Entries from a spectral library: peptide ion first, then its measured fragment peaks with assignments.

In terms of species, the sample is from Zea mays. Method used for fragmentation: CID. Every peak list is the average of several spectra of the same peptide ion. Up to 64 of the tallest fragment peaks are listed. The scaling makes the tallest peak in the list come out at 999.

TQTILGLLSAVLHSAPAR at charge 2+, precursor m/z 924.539
Peak: 313.145, Intensity: 524 b3-18 / Peak: 331.156, Intensity: 476 b3 / Peak: 398.230, Intensity: 206 / Peak: 426.228, Intensity: 584 b4-18 /
Peak: 444.239, Intensity: 907 b4 / Peak: 501.272, Intensity: 574 y5 / Peak: 539.314, Intensity: 440 b5-18 / Peak: 557.323, Intensity: 219 b5 /
Peak: 558.321, Intensity: 241 / Peak: 596.333, Intensity: 234 b6-18 / Peak: 614.341, Intensity: 529 b6 / Peak: 626.387, Intensity: 303 /
Peak: 638.327, Intensity: 624 y6 / Peak: 702.908, Intensity: 340 y14^2 / Peak: 703.917, Intensity: 374 / Peak: 709.411, Intensity: 338 b7-18 /
Peak: 710.398, Intensity: 310 b7-17 / Peak: 727.429, Intensity: 421 b7 / Peak: 751.413, Intensity: 436 y7 / Peak: 752.461, Intensity: 160 /
Peak: 759.955, Intensity: 179 / Peak: 809.974, Intensity: 402 y16^2 / Peak: 822.499, Intensity: 104 b8-18 / Peak: 840.505, Intensity: 509 b8 /
Peak: 850.477, Intensity: 576 y8 / Peak: 909.529, Intensity: 161 b9-18 / Peak: 915.522, Intensity: 459 prec-18^2 / Peak: 921.513, Intensity: 547 y9 /
Peak: 926.990, Intensity: 416 / Peak: 927.548, Intensity: 187 b9 / Peak: 1008.548, Intensity: 999 y10 / Peak: 1121.632, Intensity: 739 y11 /
Peak: 1234.713, Intensity: 328 y12 / Peak: 1291.736, Intensity: 435 y13 / Peak: 1348.776, Intensity: 123 / Peak: 1404.817, Intensity: 246 y14
How sure: 0.99

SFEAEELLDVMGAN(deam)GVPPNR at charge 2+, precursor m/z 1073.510
Peak: 341.177, Intensity: 67 / Peak: 359.128, Intensity: 93 / Peak: 365.145, Intensity: 105 / Peak: 401.284, Intensity: 70 /
Peak: 441.158, Intensity: 72 / Peak: 449.194, Intensity: 66 / Peak: 466.255, Intensity: 95 / Peak: 483.263, Intensity: 999 y4 /
Peak: 485.257, Intensity: 183 int. EELL / Peak: 485.281, Intensity: 88 / Peak: 501.195, Intensity: 103 / Peak: 540.275, Intensity: 69 /
Peak: 546.214, Intensity: 65 b5-18 / Peak: 564.217, Intensity: 96 b5 / Peak: 570.210, Intensity: 94 / Peak: 582.333, Intensity: 155 y5 /
Peak: 588.229, Intensity: 74 / Peak: 604.212, Intensity: 81 / Peak: 630.280, Intensity: 83 / Peak: 639.353, Intensity: 158 y6 /
Peak: 640.301, Intensity: 68 / Peak: 665.278, Intensity: 74 a6 / Peak: 675.255, Intensity: 187 b6-18 / Peak: 686.347, Intensity: 93 /
Peak: 693.265, Intensity: 324 b6 / Peak: 754.371, Intensity: 447 y7 / Peak: 755.384, Intensity: 209 y7+i / Peak: 757.372, Intensity: 80 /
Peak: 761.322, Intensity: 95 / Peak: 764.339, Intensity: 72 / Peak: 770.392, Intensity: 120 / Peak: 779.358, Intensity: 120 /
Peak: 806.347, Intensity: 209 b7 / Peak: 807.347, Intensity: 311 / Peak: 825.396, Intensity: 157 y8 / Peak: 832.366, Intensity: 95 /
Peak: 848.391, Intensity: 107 / Peak: 874.401, Intensity: 88 / Peak: 882.431, Intensity: 698 y9 / Peak: 889.354, Intensity: 78 /
Peak: 892.948, Intensity: 85 / Peak: 919.436, Intensity: 294 b8 / Peak: 923.461, Intensity: 65 / Peak: 967.472, Intensity: 69 /
Peak: 1013.472, Intensity: 573 y10 / Peak: 1016.497, Intensity: 69 / Peak: 1034.451, Intensity: 153 b9 / Peak: 1035.473, Intensity: 149 /
Peak: 1052.520, Intensity: 149 / Peak: 1063.485, Intensity: 76 / Peak: 1102.542, Intensity: 66 / Peak: 1115.535, Intensity: 171 /
Peak: 1133.519, Intensity: 83 b10 / Peak: 1152.490, Intensity: 88 / Peak: 1156.537, Intensity: 84 / Peak: 1226.590, Intensity: 75 /
Peak: 1227.561, Intensity: 128 y12 / Peak: 1228.571, Intensity: 183 y12+i / Peak: 1248.581, Intensity: 74 / Peak: 1260.629, Intensity: 68 /
Peak: 1287.966, Intensity: 88 / Peak: 1292.624, Intensity: 64 / Peak: 1321.576, Intensity: 69 b12 / Peak: 1349.493, Intensity: 86
How sure: 0.99

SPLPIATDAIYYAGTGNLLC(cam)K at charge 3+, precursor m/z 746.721
Peak: 298.171, Intensity: 45 b3 / Peak: 299.133, Intensity: 76 int. YY-28 / Peak: 307.138, Intensity: 115 y2 / Peak: 327.127, Intensity: 59 int. YY /
Peak: 420.220, Intensity: 114 y3 / Peak: 421.274, Intensity: 37 int. PLPI / Peak: 433.726, Intensity: 45 / Peak: 458.232, Intensity: 45 y9-18^2 /
Peak: 490.269, Intensity: 70 / Peak: 498.249, Intensity: 66 int. PIATD / Peak: 508.305, Intensity: 69 b5 / Peak: 533.303, Intensity: 65 y4 /
Peak: 539.763, Intensity: 43 y10-18^2 / Peak: 548.770, Intensity: 63 y10^2 / Peak: 569.283, Intensity: 93 int. PIATDA / Peak: 571.799, Intensity: 135 /
Peak: 579.341, Intensity: 78 b6 / Peak: 621.293, Intensity: 37 y11-18^2 / Peak: 630.301, Intensity: 52 y11^2 / Peak: 647.345, Intensity: 85 y5 /
Peak: 651.287, Intensity: 53 / Peak: 653.331, Intensity: 71 / Peak: 656.314, Intensity: 30 / Peak: 680.387, Intensity: 46 b7 /
Peak: 683.370, Intensity: 57 / Peak: 688.849, Intensity: 38 / Peak: 704.365, Intensity: 339 y6 / Peak: 736.364, Intensity: 69 /
Peak: 769.398, Intensity: 51 / Peak: 777.405, Intensity: 29 b8-18 / Peak: 779.415, Intensity: 36 / Peak: 787.388, Intensity: 47 /
Peak: 795.414, Intensity: 181 b8 / Peak: 805.412, Intensity: 246 y7 / Peak: 838.455, Intensity: 43 a9 / Peak: 844.423, Intensity: 129 y8-18 /
Peak: 845.425, Intensity: 140 y8-18+i / Peak: 848.440, Intensity: 85 b9-18 / Peak: 862.433, Intensity: 999 y8 / Peak: 866.449, Intensity: 571 b9 /
Peak: 892.502, Intensity: 35 / Peak: 909.956, Intensity: 39 / Peak: 915.460, Intensity: 111 y9-18 / Peak: 931.963, Intensity: 45 /
Peak: 933.469, Intensity: 643 y9 / Peak: 951.537, Intensity: 65 a10 / Peak: 961.520, Intensity: 77 b10-18 / Peak: 961.975, Intensity: 36 y18-18^2 /
Peak: 971.483, Intensity: 38 / Peak: 979.532, Intensity: 734 b10 / Peak: 1029.509, Intensity: 26 / Peak: 1078.521, Intensity: 61 y10-18 /
Peak: 1096.531, Intensity: 278 y10 / Peak: 1124.584, Intensity: 44 b11-18 / Peak: 1142.594, Intensity: 317 b11 / Peak: 1231.667, Intensity: 52 /
Peak: 1259.594, Intensity: 83 y11
How sure: 0.99

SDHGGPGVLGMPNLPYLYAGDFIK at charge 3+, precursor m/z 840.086
Peak: 297.188, Intensity: 84 / Peak: 410.694, Intensity: 103 b9^2 / Peak: 425.209, Intensity: 57 / Peak: 466.727, Intensity: 113 /
Peak: 504.722, Intensity: 80 b11^2 / Peak: 553.249, Intensity: 75 b12^2 / Peak: 579.313, Intensity: 159 y5 / Peak: 585.294, Intensity: 58 y10-17^2 /
Peak: 593.804, Intensity: 745 y10^2 / Peak: 596.278, Intensity: 68 / Peak: 601.293, Intensity: 87 / Peak: 610.270, Intensity: 378 b13^2 /
Peak: 650.343, Intensity: 333 y6 / Peak: 652.815, Intensity: 256 / Peak: 658.801, Intensity: 133 / Peak: 666.811, Intensity: 678 b14^2 /
Peak: 679.304, Intensity: 68 a8 / Peak: 698.380, Intensity: 86 int. PNLPYL / Peak: 707.301, Intensity: 445 b8 / Peak: 715.338, Intensity: 131 b15^2 /
Peak: 747.377, Intensity: 82 y13-17^2 / Peak: 747.878, Intensity: 90 y13-17^2+i / Peak: 755.889, Intensity: 762 y13^2 / Peak: 764.329, Intensity: 80 /
Peak: 780.353, Intensity: 115 / Peak: 796.873, Intensity: 109 b16^2 / Peak: 797.369, Intensity: 158 b16^2+i / Peak: 813.403, Intensity: 483 y7 /
Peak: 820.387, Intensity: 361 b9 / Peak: 834.401, Intensity: 68 prec-17^3 / Peak: 835.079, Intensity: 75 / Peak: 850.428, Intensity: 102 /
Peak: 853.414, Intensity: 100 b17^2 / Peak: 877.406, Intensity: 439 b10 / Peak: 926.491, Intensity: 257 y8 / Peak: 980.461, Intensity: 125 a11 /
Peak: 1008.444, Intensity: 999 b11 / Peak: 1011.441, Intensity: 76 / Peak: 1089.545, Intensity: 116 y9 / Peak: 1090.557, Intensity: 120 y9+i /
Peak: 1186.599, Intensity: 949 y10 / Peak: 1219.534, Intensity: 219 b13 / Peak: 1332.625, Intensity: 187 b14 / Peak: 1510.797, Intensity: 63 y13 /
Peak: 1511.774, Intensity: 98
How sure: 0.99